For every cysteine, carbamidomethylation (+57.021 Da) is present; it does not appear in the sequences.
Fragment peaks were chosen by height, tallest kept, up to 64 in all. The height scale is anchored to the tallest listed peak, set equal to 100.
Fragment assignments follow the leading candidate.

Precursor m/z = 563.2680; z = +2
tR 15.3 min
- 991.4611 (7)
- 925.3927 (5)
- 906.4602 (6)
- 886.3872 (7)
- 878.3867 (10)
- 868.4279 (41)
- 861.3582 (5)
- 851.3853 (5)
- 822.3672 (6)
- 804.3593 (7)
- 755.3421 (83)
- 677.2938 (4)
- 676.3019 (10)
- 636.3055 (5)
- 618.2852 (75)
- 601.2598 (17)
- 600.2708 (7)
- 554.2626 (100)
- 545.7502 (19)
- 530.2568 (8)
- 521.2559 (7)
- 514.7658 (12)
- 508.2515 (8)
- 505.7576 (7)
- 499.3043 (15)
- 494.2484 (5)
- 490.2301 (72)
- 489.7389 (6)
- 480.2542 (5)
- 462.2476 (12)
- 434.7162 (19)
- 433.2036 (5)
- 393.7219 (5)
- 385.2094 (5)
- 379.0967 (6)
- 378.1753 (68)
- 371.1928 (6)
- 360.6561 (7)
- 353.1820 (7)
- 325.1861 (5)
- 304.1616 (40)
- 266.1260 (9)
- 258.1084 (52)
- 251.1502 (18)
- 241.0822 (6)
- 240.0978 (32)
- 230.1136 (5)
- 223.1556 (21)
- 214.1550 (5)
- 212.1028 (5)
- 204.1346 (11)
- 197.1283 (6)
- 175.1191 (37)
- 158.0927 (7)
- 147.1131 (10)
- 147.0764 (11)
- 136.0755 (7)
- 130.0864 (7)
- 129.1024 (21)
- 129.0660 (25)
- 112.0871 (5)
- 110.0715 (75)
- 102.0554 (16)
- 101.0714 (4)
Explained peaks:
- 175.12: y1 +R
- 304.16: y2 +E
- 433.20: y3 +E
- 490.23: y4 +G
- 618.29: y5 +Q
- 755.34: y6 +H
- 378.18: y6^2
- 868.43: y7 +I
- 434.72: y7^2
- 258.11: b2 +EQ
- 371.19: b3 +I
- 508.25: b4 +H
- 636.31: b5 +Q
- 822.37: b7 +GE
- 158.09: y1-17
- 600.27: y5-18
- 601.26: y5-17
- 489.74: y8-18^2
- 240.10: b2-18
- 241.08: b2-17
- 353.18: b3-18
- 676.30: b6-17
- 804.36: b7-18
- 102.06: a1
- 230.11: a2
- 480.25: a4
- 554.26: p-18^2
- 223.16: int IH-28
- 251.15: int IH
- 266.13: int HQ
- 101.07: imm(Q)
- 110.07: imm(H)
- 112.09: imm(R-17)
Rank 1: EQIHQGEER, probability 0.99
Modified residues: none
Theoretical neutral mass: 1124.5210 Da
Precursor error: +0.4 ppm
Protein: Structural maintenance of chromosomes protein 6 (SMC6, Q96SB8)
Protein positions: 235-243
Taxon: Homo sapiens
Measured neutral mass: 1124.521 Da

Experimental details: The sample analysed here came from Homo sapiens. The sample: material: cell line; strain: A2780. Protein digestion was performed with trypsin. Fragmented using HCD.